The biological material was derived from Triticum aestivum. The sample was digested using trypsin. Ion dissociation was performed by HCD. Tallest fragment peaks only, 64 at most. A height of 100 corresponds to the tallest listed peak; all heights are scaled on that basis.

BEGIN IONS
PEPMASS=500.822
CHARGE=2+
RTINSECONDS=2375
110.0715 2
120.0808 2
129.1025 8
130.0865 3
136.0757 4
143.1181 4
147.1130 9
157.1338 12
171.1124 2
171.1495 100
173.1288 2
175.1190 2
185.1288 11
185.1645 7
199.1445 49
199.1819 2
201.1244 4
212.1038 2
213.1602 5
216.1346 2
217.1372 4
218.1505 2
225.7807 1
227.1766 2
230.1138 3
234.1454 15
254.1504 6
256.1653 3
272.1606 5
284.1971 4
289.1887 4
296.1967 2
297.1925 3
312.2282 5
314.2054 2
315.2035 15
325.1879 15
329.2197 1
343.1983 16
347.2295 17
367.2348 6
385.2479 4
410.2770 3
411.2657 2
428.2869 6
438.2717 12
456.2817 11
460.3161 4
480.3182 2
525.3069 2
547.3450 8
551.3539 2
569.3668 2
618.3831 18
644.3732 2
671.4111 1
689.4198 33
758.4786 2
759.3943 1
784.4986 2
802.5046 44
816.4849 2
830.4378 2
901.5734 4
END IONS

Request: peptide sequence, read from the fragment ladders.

The precursor m/z of 500.822 at charge 2+ translates to a neutral mass of 999.629 Da.

Stepping through the y ions from the C-terminus, beginning from water plus a proton (19.018):
y1 147.1130: +128.0952 = K
y2 234.1454: +87.0324 = S
y3 347.2295: +113.0841 = L/I
y4 460.3161: +113.0866 = L/I
y5 547.3450: +87.0289 = S
y6 618.3831: +71.0381 = A
y7 689.4198: +71.0367 = A
y8 802.5046: +113.0848 = L/I
y9 901.5734: +99.0688 = V
Gap from the last y ion to MH+: 99.06 = V

Stepping through the b ions from the N-terminus, beginning from a proton (1.007):
b2 199.1445: +198.1372 = a mass that would fit V + V
b3 312.2282: +113.0837 = L/I

This spectrum was matched to VVLAASIISK, which has a computed mass of 999.633 Da. The ladders do not distinguish L from I.

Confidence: very strong
Fragment ions: 171.1495 [a(2)+], 199.1445 [b(2)+], 802.5046 [y(8)+], 689.4198 [y(7)+], 618.3831 [y(6)+], 347.2295 [y(3)+], 343.1983 [int. LAAS], 234.1454 [y(2)+], 157.1338 [int. LA-CO], 185.1288 [int. LA], 147.1130 [y(1)+], 129.1025 [y(1)-H2O+], 547.3450 [y(5)+], 185.1645 [int. VL-CO], 254.1504 [int. ASI-H2O], 213.1602 [int. VL], 312.2282 [b(3)+], 272.1606 [int. ASI], 385.2479 [int. ASII], 284.1971 [int. VLA], 460.3161 [y(4)+], 901.5734 [y(9)+], 201.1244 [int. SI], 130.0865 [y(1)-NH3+], 256.1653 [int. LAA], 230.1138 [int. AAS], 216.1346 [y(2)-H2O+], 314.2054 [int. SII], 173.1288 [int. SI-CO], 296.1967 [int. SII-H2O], 227.1766 [int. II], 199.1819 [int. II-CO], 212.1038 [int. AAS-H2O], 784.4986 [y(8)-H2O+], 671.4111 [y(7)-H2O+], 329.2197 [y(3)-H2O+]